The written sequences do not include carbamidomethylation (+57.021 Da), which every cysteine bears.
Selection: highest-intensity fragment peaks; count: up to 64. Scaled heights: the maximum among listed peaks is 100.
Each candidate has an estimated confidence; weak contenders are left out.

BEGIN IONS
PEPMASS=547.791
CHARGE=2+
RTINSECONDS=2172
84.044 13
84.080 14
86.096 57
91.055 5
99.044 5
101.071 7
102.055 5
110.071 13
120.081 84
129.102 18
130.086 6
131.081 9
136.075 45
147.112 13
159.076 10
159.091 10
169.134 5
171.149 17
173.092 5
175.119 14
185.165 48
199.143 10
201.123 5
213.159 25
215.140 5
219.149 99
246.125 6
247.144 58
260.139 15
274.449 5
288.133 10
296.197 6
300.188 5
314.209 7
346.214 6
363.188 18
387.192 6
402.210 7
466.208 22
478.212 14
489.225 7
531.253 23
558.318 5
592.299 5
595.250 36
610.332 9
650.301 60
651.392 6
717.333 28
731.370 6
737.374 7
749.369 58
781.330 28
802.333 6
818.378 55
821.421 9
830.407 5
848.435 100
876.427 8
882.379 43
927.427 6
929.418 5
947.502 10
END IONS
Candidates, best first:
1. FVVVTADSEK - confident
Mods: none; Chemical formula: C49H79N11O17; Calculated mass: 1093.5655 Da; Intensity explained: 49%; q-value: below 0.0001; Protein match: Transmembrane protein (TGME49_296950, S8GU57); Taxon: Toxoplasma gondii; Observed mass: 1093.567 Da; Order taken from the database: T5-A6, S8-E9
Interpreted peaks:
848.435  y8
219.149  a2
120.081  immonium F
650.301  y6
247.144  b2
749.369  y7
363.188  y3
129.102  y1-H2O
171.149  int(VV-CO)
84.080  immonium K-NH3
478.212  y4
84.044  immonium E-H2O
147.112  y1
199.143  int(VV)
947.502  y9
130.086  y1-NH3
346.214  b3
102.055  immonium E
201.123  int(VT)
173.092  int(TA)

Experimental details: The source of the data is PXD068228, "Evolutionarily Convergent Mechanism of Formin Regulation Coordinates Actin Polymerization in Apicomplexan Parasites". The specimen is from Toxoplasma gondii ME49. The sample: strain: ME49; extract: in-gel tryptic digest. enzyme=trypsin. The peptides were measured on Orbitrap Eclipse.